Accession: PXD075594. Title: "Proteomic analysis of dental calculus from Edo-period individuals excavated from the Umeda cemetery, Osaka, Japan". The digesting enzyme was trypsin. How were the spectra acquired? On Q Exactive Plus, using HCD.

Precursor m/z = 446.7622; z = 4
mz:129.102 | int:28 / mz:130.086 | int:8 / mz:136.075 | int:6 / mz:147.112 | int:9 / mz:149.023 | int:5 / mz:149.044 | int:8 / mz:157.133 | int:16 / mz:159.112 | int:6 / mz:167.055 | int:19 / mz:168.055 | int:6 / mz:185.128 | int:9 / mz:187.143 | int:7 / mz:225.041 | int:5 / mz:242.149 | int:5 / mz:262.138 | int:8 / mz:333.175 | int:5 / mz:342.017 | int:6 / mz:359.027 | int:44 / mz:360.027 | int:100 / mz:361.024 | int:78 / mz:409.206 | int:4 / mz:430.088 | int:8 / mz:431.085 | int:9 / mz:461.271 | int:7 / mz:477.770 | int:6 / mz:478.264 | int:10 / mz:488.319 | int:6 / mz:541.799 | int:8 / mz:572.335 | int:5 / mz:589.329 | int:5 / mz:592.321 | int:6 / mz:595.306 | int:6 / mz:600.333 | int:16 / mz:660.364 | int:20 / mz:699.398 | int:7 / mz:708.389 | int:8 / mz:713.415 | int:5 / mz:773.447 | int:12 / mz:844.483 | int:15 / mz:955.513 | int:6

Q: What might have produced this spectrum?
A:
1. VSDKLGVIQALAQKADK: 99%

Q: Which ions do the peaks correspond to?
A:
y_1-18: 129.102
y_6: 660.364
b_6: 600.333
y_8: 844.483
y_7: 773.447
y_9-17^2: 478.264
y_1: 147.112
y_1-17: 130.086
y_2: 262.138
b_7: 699.398
y_4: 461.271
y_9-18^2: 477.770
a_2: 159.112
y_9-17: 955.513
a_6: 572.335
y_3: 333.175
y_5: 589.329

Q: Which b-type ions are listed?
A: b6 and b7.

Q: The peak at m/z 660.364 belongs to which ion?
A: m/z 660.364 represents y_6, namely the last 6 residues (AQKADK), charge 1+.

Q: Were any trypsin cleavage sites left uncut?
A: Yes, 2; the enzyme did not cut after K4 and K14.